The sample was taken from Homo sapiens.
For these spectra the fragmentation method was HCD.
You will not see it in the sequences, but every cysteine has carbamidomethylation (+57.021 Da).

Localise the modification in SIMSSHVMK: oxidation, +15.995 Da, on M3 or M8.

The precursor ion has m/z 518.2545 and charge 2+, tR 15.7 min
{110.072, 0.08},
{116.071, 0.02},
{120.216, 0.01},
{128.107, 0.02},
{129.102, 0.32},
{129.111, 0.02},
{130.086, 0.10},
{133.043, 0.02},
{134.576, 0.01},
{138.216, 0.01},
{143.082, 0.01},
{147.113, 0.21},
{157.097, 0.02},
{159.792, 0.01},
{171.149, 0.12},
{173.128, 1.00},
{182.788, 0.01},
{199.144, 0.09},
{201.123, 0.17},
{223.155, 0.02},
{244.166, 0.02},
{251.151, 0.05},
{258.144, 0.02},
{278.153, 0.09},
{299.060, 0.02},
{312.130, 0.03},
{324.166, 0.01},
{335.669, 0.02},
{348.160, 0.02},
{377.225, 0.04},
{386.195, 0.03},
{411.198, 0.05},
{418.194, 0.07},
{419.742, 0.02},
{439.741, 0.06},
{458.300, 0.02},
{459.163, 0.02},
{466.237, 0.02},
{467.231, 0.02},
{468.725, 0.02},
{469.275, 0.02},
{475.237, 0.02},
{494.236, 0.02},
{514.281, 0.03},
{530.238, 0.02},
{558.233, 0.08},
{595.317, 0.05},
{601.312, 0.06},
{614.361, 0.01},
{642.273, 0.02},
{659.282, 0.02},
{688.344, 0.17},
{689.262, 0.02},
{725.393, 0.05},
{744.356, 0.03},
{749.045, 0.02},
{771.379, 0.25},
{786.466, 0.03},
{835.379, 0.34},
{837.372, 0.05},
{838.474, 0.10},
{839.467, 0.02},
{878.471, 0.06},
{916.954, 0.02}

Compatible with y2 at 278.153, y5 at 601.312 and y6 at 688.344: M3. Not compatible: M8. Result: site M3, SIM[Oxidation]SSHVMK.

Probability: 99%
Marked peaks: 110.072 (imm H) | 129.102 (y1-18) | 130.086 (y1-17) | 147.113 (y1) | 173.128 (a2) | 201.123 (b2) | 278.153 (y2) | 312.130 (internal SSH) | 324.166 (internal SHV) | 335.669 (y6-18^2) | 348.160 (b3) | 377.225 (y3) | 386.195 (y7-64^2) | 411.198 (internal SSHV) | 418.194 (y7^2) | 459.163 (internal M[Oxidation]SSH) | 514.281 (y4) | 601.312 (y5) | 659.282 (b6) | 688.344 (y6) | 771.379 (y7-64) | 835.379 (y7)